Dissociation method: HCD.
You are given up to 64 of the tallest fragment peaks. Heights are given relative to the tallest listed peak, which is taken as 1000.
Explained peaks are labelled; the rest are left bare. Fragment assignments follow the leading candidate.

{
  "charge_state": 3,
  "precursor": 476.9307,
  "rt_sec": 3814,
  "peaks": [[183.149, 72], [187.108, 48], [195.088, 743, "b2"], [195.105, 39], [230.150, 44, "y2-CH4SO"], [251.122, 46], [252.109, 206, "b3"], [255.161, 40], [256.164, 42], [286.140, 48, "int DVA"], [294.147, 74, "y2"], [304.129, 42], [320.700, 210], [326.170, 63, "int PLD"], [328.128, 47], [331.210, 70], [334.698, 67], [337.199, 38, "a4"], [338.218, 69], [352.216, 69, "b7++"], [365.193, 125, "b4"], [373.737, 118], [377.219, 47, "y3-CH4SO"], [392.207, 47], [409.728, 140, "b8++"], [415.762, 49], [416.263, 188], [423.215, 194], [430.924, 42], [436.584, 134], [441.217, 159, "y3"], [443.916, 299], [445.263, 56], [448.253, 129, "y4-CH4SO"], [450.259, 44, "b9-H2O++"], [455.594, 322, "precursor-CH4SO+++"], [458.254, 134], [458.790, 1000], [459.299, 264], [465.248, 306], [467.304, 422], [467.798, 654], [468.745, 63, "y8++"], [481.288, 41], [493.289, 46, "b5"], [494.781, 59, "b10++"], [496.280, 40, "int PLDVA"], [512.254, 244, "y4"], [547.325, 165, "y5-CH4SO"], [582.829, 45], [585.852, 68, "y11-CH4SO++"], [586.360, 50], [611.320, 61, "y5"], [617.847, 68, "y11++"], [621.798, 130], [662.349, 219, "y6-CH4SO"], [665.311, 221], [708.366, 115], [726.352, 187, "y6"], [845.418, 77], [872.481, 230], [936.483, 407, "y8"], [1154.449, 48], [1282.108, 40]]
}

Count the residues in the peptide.
It has 13 residues.

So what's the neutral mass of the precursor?
The neutral mass is 1427.770 Da, from (m/z − 1.00728) × 3.

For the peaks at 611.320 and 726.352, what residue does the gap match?
The gap amounts to 115.032; the matching residue is aspartate (D) at residue mass 115.027.

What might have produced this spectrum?
#1 GHGLKPLDVAFM(+15.99)K: very strong, 99%

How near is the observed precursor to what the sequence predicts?
The theoretical m/z is 476.9271, which gives an error of +7.5 ppm.